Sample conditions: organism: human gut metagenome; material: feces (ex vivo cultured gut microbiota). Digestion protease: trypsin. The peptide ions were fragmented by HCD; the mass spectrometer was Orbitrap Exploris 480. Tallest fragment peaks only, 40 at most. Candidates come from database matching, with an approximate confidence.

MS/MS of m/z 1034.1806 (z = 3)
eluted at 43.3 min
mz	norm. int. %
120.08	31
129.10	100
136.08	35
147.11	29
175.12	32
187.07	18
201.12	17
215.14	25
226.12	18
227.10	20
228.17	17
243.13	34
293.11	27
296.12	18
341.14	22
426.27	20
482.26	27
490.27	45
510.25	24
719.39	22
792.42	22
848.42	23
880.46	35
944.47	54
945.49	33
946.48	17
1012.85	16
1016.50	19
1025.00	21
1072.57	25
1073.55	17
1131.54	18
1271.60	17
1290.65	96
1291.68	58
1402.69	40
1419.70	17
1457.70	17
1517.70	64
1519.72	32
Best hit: [Gln->pyro-Glu]-QLEGVC[Carbamidomethyl]PNHLTGIDPESVVKPEEVPM[Oxidation]VK (confidence 90%)
Modifications: cyclisation to pyroglutamate on the N-terminus, carbamidomethylation on C6 and oxidation on M26
Molecular formula: C135H218N34O45S2
Monoisotopic mass: 3099.5257 Da
Precursor error: -1.8 ppm
Share of listed intensity explained: 42%
Neutral mass: 3099.520 Da
Order not shown by the fragments: Q1-V5, C6-L10, T11-I13, P15-V19, P21-V24, P25-V27
Peak annotations: y1-H2O (129.10), y1 (147.11), y2-H2O (228.17), y4-CH4SO (426.27), a5 (482.26), y4 (490.27), b5 (510.25), y14++ (792.42), y8 (944.47), precursor-CH4SO+++ (1012.85), y9 (1072.57), b10 (1131.54), b12-H2O (1271.60), b13 (1402.69), b14 (1517.70)